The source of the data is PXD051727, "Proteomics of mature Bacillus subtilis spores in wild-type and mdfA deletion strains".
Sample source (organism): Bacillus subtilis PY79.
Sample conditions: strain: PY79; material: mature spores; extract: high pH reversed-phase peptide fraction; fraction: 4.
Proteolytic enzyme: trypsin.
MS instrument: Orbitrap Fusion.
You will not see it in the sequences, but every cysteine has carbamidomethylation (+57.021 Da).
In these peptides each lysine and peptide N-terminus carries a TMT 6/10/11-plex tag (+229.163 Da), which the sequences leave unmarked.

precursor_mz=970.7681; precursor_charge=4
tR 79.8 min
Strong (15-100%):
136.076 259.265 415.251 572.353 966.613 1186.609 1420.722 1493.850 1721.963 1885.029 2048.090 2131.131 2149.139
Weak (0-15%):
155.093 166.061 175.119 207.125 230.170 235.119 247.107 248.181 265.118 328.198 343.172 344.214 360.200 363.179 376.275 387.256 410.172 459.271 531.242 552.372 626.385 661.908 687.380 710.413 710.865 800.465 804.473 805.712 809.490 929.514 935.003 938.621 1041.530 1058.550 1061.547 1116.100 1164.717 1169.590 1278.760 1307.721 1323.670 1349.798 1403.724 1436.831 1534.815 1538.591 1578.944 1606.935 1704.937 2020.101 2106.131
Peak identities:
| m/z | ion |
|---|---|
| 175.119 | y1 |
| 360.200 | y3 |
| 459.271 | y4 |
| 572.353 | y5 |
| 687.380 | y6 |
| 800.465 | y7 |
| 929.514 | y8 |
| 1058.550 | y9 |
| 1186.609 | y10 |
| 1323.670 | y11 |
| 1420.722 | y12 |
| 710.865 | y12²⁺ |
| 344.214 | b1 |
| 415.251 | b2 |
| 966.613 | b5 |
| 1164.717 | b7 |
| 1278.760 | b8 |
| 1349.798 | b9 |
| 1436.831 | b10 |
| 1493.850 | b11 |
| 1606.935 | b12 |
| 1721.963 | b13 |
| 1885.029 | b14 |
| 2048.090 | b15 |
| 2149.139 | b16 |
| 343.172 | y3-NH3 |
| 1041.530 | y9-NH3 |
| 1169.590 | y10-NH3 |
| 1704.937 | b13-NH3 |
| 2131.131 | b16-H2O |
| 1116.100 | b17-NH3²⁺ |
| 387.256 | a2 |
| 938.621 | a5 |
| 1578.944 | a12 |
| 2020.101 | a15 |
| 207.125 | internal-PH-CO |
| 235.119 | internal-PH |
| 247.107 | internal-YT-H2O |
| 265.118 | internal-YT |
| 363.179 | internal-PHQ |
| 552.372 | internal-PPK |
| 136.076 | imm. Y |
| 230.170 | intact tag |
Suggested sequence: NAPPKPTNASGLDYYTVVLPHQEELDLVANR (0.99)
Mods: only the fixed ones; Elemental formula: C168[13C]8H277N43[15N]2O53; Monoisotopic mass: 3879.0572 Da; Precursor error: -3.6 ppm; Explained intensity: 87%; Bond coverage: 24 of 30; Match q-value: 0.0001; Species: Bacillus subtilis; Measured neutral mass: 3879.043 Da